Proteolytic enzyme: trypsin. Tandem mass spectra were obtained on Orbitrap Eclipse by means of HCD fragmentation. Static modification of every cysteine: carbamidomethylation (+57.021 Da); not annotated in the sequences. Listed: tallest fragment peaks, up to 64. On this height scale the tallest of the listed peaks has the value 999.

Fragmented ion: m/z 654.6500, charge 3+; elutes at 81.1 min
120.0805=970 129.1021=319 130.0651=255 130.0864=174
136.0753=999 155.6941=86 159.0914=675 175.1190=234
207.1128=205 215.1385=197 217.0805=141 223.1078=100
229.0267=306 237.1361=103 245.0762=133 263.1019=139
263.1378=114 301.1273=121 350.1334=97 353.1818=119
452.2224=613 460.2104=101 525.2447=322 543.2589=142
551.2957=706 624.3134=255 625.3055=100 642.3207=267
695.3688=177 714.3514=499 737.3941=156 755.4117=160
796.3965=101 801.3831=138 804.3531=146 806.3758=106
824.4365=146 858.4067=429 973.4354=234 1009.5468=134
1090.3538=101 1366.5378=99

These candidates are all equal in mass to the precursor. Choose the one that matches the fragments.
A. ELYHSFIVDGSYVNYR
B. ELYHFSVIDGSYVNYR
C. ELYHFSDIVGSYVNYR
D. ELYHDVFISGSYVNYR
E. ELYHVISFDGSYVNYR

Answer: E, ELYHVISFDGSYVNYR. A count of matched b and y ions gives 8 for A, 8 for B, 7 for C, 7 for D and 10 for E.

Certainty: very high
Annotation: 175.1190 y1+ | 452.2224 y3+ | 551.2957 y4+ | 714.3514 y5+ | 801.3831 y6+ | 858.4067 y7+ | 973.4354 y8+ | 543.2589 b4+ | 642.3207 b5+ | 755.4117 b6+ | 525.2447 b4-H2O+ | 624.3134 b5-H2O+ | 737.3941 b6-H2O+ | 824.4365 b7-H2O+ | 215.1385 a2+ | 237.1361 int. HV | 263.1019 int. FD | 263.1378 int. YV | 301.1273 int. YH | 350.1334 int. SFD | 120.0805 immonium F | 136.0753 immonium Y